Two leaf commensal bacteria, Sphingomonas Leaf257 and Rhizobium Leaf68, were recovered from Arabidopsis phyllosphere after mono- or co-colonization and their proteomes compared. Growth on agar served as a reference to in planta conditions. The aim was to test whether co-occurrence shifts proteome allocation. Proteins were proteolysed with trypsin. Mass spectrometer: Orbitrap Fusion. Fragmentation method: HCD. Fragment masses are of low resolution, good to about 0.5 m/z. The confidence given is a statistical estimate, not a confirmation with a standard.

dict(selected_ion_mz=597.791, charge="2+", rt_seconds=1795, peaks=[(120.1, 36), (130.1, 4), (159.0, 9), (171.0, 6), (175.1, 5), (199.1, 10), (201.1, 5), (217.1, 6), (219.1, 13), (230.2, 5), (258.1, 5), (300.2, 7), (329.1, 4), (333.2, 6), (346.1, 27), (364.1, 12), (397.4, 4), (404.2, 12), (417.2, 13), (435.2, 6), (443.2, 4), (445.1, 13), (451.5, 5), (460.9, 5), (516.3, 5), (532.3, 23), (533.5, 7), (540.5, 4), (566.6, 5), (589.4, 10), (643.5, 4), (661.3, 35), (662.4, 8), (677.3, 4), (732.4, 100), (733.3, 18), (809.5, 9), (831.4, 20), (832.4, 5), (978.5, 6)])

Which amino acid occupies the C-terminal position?
Residue: arginine (R).

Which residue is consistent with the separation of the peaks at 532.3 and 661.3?
The peaks are 129.0 apart, matching glutamate (E) with residue mass 129.0.

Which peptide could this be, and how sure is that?
  ESFVAEQASAR, high, 99%

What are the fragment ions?
* 732.4 = y7
* 120.1 = imm. F
* 661.3 = y6
* 346.1 = b3-H2O
* 532.3 = y5
* 831.4 = y8
* 733.3 = y7 13C
* 445.1 = b4-H2O
* 364.1 = b3
* 404.2 = y4
* 199.1 = b2-H2O
* 662.4 = y6 13C
* 533.5 = y5 13C
* 978.5 = y9
* 435.2 = a4
* 333.2 = y3
* 217.1 = b2
* 516.3 = b5-H2O
* 175.1 = y1
* 832.4 = y8 13C